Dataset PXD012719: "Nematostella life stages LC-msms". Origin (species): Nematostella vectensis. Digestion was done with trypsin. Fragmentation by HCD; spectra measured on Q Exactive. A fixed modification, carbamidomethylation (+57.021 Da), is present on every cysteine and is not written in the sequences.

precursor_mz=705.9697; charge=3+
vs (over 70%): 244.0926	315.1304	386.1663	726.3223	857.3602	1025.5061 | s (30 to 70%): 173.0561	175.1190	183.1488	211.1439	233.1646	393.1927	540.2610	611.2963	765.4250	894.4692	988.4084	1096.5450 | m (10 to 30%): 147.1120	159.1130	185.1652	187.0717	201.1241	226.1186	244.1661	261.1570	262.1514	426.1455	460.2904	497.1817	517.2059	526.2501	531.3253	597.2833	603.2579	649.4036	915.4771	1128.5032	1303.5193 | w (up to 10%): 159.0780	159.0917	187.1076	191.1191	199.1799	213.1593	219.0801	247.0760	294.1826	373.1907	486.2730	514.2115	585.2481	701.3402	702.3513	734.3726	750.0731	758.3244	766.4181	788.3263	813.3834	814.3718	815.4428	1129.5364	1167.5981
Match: SVGCGAAPLGEEMMDAFMSR
Chance of being right: 99%
Mods: only the fixed ones; Chemical formula: C86H138N24O30S4; Mass error: -1.0 ppm; Bonds covered: 11 of 19
Annotation: 159.11 is a2, 175.12 is y1, 187.11 is b2, 226.12 is b3-H2O, 262.15 is y2, 393.19 is y3, 514.21 is b6-H2O, 526.25 is internal-PLGEE, 540.26 is y4, 585.25 is b7-H2O, 603.26 is b7, 611.30 is y5, 726.32 is y6, 813.38 is b9, 857.36 is y7, 988.41 is y8, 1128.50 is b12, 1303.52 is y11